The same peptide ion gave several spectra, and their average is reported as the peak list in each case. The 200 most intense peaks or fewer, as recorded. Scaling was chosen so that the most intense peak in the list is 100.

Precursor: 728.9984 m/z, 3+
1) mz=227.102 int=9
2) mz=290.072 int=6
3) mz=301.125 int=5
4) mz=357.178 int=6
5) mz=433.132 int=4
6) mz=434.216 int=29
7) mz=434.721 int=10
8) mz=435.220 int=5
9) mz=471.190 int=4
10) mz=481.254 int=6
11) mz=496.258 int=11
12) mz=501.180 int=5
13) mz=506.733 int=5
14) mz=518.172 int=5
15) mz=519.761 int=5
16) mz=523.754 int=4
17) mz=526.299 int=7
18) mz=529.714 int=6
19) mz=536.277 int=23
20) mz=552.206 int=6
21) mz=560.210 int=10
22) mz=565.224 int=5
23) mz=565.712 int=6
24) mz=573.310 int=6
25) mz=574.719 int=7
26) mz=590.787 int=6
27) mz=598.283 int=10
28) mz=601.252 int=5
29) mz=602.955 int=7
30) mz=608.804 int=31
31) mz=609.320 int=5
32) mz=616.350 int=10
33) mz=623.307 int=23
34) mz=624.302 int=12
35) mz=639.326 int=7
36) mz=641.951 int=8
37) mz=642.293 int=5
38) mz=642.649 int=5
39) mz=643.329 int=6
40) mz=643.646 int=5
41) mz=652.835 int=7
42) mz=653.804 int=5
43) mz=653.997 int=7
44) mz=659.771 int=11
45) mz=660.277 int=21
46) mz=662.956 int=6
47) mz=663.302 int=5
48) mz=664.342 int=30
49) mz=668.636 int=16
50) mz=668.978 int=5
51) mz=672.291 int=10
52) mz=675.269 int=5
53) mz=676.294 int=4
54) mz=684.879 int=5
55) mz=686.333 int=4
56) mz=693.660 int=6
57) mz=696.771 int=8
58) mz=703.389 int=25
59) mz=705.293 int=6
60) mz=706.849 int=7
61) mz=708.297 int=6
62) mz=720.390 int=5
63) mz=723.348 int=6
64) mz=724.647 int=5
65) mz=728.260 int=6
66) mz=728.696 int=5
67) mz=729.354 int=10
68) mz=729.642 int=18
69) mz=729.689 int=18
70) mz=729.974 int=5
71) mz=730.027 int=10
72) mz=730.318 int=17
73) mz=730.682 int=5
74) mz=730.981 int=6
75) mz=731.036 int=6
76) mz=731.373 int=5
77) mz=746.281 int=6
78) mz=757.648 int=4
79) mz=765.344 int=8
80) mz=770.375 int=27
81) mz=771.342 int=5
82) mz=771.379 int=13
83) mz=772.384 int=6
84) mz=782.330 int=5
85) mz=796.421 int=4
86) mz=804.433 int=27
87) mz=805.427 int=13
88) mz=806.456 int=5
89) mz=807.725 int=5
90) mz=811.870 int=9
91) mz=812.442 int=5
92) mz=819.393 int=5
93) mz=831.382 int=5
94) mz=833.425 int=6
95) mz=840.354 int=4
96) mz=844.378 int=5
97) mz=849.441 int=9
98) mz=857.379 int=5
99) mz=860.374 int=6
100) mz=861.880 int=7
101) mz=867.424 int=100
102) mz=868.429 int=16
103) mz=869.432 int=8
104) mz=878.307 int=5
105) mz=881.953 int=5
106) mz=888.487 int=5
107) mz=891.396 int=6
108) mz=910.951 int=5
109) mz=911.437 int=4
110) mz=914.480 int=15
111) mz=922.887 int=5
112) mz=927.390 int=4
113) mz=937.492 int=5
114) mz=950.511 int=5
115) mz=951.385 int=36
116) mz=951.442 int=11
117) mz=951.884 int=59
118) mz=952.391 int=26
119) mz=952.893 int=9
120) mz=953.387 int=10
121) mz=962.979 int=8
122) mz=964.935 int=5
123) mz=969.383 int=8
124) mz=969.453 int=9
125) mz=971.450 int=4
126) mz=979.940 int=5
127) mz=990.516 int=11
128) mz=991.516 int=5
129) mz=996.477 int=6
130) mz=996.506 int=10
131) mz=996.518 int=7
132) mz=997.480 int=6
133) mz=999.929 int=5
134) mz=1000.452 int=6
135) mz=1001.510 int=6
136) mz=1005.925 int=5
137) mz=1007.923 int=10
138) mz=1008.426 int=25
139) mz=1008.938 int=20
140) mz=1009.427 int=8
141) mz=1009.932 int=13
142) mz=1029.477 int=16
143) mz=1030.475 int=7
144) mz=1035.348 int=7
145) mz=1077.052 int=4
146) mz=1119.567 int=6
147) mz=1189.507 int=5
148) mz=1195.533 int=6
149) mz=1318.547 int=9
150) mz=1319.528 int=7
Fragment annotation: 434.216 -> y7(2+) | 434.721 -> y7(2+) iso1 | 435.220 -> y7(2+) iso2 | 536.277 -> y4 | 623.307 -> y5 | 624.302 -> y5 iso1 | 659.771 -> b11(2+) | 672.291 -> y16(3+) | 708.297 -> b12(2+) | 770.375 -> y6 | 771.379 -> y6 iso1 | 772.384 -> y6 iso2 | 867.424 -> y7 | 868.429 -> y7 iso1 | 869.432 -> y7 iso2 | 922.887 -> y14(2+) | 951.385 -> y15(2+) | 951.884 -> y15(2+) iso1 | 952.391 -> y15(2+) iso2 | 952.893 -> y15(2+) iso3 | 996.477 -> y8 | 997.480 -> y8 iso1 | 1005.925 -> b17(2+) | 1007.923 -> y16(2+) | 1008.426 -> y16(2+) iso1 | 1008.938 -> y16(2+) iso2 | 1009.427 -> y16(2+) iso3 | 1029.477 -> b9 | 1030.475 -> b9 iso1 | 1189.507 -> b10 | 1318.547 -> b11
Likeliest peptide: GLLGSYHDWC[+57.0215]EPFSTYPR
Confidence: 0.99
PTMs: carbamidomethylation on C10
Calculated mass: 2183.9735 Da
Explained intensity: 38%
Cleavages seen: 10 of 17
Order not fixed by the main ion series: G1-L2, S5-W9, T15-P17

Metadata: Origin (species): Zea mays. Spectra were acquired by CID fragmentation.